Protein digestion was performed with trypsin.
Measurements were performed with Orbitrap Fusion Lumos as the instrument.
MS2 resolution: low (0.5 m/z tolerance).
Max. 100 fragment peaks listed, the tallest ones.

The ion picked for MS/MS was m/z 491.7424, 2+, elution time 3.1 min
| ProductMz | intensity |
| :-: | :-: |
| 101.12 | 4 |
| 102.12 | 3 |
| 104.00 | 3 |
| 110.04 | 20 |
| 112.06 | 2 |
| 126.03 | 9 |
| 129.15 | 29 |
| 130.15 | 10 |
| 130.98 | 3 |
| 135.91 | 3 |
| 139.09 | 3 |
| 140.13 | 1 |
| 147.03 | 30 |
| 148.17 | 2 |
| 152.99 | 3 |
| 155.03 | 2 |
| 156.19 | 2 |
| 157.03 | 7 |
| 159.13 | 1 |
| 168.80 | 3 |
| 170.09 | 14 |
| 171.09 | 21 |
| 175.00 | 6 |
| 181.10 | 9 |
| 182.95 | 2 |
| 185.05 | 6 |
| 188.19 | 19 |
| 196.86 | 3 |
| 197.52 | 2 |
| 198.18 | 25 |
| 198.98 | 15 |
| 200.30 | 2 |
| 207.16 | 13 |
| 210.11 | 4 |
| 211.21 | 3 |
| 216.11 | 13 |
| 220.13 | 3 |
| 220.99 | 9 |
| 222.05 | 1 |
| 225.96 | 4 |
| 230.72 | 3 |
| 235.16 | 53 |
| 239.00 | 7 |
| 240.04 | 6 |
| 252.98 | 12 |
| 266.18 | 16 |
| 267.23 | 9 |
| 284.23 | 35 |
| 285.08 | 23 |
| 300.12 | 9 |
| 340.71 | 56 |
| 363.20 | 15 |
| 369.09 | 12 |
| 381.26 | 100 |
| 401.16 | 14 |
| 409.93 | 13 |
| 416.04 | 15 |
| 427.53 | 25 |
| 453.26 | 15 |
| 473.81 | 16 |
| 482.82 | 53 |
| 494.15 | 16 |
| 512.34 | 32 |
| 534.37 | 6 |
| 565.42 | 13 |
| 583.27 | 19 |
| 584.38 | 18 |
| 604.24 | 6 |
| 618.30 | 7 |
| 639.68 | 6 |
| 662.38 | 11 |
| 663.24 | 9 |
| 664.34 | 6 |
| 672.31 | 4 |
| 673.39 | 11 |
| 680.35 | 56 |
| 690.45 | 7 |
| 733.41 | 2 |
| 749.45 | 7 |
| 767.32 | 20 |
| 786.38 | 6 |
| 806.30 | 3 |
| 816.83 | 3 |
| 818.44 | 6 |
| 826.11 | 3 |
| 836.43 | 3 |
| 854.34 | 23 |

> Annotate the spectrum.
147.03 → y1 +K
284.23 → y2 +H
381.26 → y3 +P
512.34 → y4 +M
583.27 → y5 +A
680.35 → y6 +P
340.71 → y6 2+
767.32 → y7 +S
854.34 → y8 +S
216.11 → b2 +QS
129.15 → y1-H2O
266.18 → y2-H2O
363.20 → y3-H2O
749.45 → y7-H2O
198.18 → b2-H2O
453.26 → b5-H2O
818.44 → b8-H2O
101.12 → a1
188.19 → a2
482.82 → p-H2O 2+
104.00 → imm. M
110.04 → imm. H

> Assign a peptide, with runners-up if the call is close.
QSSPAMPHK [almost certain]